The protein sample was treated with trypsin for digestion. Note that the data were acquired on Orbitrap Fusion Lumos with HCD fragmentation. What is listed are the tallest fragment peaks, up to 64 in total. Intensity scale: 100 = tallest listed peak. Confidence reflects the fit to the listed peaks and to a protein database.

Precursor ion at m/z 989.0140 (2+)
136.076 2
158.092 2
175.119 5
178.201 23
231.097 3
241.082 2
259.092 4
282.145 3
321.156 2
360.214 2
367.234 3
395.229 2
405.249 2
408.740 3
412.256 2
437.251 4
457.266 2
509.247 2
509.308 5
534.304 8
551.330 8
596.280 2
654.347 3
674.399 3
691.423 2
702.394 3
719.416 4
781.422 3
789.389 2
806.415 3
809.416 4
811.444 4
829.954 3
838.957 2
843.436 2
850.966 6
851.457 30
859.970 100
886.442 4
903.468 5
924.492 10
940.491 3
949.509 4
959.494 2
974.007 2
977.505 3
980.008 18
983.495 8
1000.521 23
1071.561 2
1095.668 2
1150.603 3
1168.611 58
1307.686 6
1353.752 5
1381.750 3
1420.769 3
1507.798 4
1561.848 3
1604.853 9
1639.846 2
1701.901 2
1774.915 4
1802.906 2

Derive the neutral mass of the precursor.
(m/z − 1.00728) × 2 = 1976.013 Da.

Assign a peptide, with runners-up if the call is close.
EEPPSLRPAPPPISGGGYR, 99%

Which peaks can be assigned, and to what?
y1 175.119, y5 509.247, y6 596.280, y8 806.415, y9 903.468, y10 1000.521, y11 1071.561, y12 1168.611, y16++ 811.444, y17++ 859.970, y18++ 924.492, b2 259.092, b7 809.416, b9 977.505, b13 1381.750, b17 1639.846, b18 1802.906, y1-NH3 158.092, y2-NH3 321.156, y8-NH3 789.389, y9-NH3 886.442, y10-NH3 983.495, y12-H2O 1150.603, y13-NH3 1307.686, y13-NH3++ 654.347, y14-NH3 1420.769, y16-NH3 1604.853, y17-NH3 1701.901, y17-H2O++ 850.966, y17-NH3++ 851.457, b2-H2O 241.082, b9-H2O 959.494, b15-H2O 1507.798, a2 231.097, a7 781.422, a9 949.509, a13 1353.752, a18 1774.915, parent-H2O++ 980.008, internal-PPS 282.145, internal-PPSL 395.229, internal-PPPI 405.249, internal-PPSLR 551.330, imm(Y) 136.076

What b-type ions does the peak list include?
b2, b7, b9, b13, b17 and b18.

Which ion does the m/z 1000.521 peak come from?
For m/z 1000.521, the assignment is y10: the last 10 residues (PPPISGGGYR), charge 1+.

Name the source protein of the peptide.
Fibrinogen beta chain (Fgb, Q8K0E8), residues 44 to 62.

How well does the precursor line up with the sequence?
Expected m/z 989.0131; deviation +0.9 ppm.